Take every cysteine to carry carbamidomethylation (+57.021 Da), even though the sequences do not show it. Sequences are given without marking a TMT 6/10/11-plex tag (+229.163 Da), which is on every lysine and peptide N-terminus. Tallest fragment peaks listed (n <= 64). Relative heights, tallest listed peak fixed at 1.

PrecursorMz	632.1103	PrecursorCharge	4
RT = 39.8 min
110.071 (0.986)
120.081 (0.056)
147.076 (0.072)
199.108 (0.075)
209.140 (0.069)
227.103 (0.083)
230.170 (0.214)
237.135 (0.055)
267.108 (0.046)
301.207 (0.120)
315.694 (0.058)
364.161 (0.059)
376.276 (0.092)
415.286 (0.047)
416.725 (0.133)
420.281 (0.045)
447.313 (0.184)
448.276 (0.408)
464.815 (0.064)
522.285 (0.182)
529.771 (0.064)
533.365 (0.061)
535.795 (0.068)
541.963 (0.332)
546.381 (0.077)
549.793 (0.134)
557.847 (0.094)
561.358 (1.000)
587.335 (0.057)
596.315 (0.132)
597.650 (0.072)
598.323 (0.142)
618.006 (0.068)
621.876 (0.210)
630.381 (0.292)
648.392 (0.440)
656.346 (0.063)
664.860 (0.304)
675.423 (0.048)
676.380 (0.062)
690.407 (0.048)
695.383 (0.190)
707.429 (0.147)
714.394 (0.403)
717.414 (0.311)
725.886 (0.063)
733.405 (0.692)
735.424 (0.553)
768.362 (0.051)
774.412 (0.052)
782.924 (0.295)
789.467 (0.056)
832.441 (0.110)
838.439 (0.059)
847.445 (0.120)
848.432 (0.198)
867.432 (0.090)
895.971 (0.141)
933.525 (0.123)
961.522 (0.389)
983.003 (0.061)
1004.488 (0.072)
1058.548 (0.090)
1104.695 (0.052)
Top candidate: IIKDGEQHEDLNEVAK
Estimated confidence: near certain
Modifications: only the fixed ones | Molecular formula: C102[13C]12H188N25[15N]3O35 | Calculated mass: 2524.4106 Da | Mass error: +0.6 ppm | Explained intensity: 22% | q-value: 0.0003 | Neutral mass: 2524.412 Da | Residues the ladder does not order: I1-D4, G5-E6, E9-D10
Annotated peaks:
immonium H 110.071
intact tag 230.170
y1 376.276
y2 447.313
b4 2+ 464.815
b10 3+ 541.963
y3 546.381
b6 2+ 557.847
b7 2+ 621.876
y4 675.423
b8 2+ 690.407
y5 789.467

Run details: organism=Mus musculus. Sample details: strain: C57BL/6N; sex: male and female mixed in TMT set. The enzyme used for digestion was trypsin. Fragmentation: HCD; instrument: Orbitrap Exploris 240.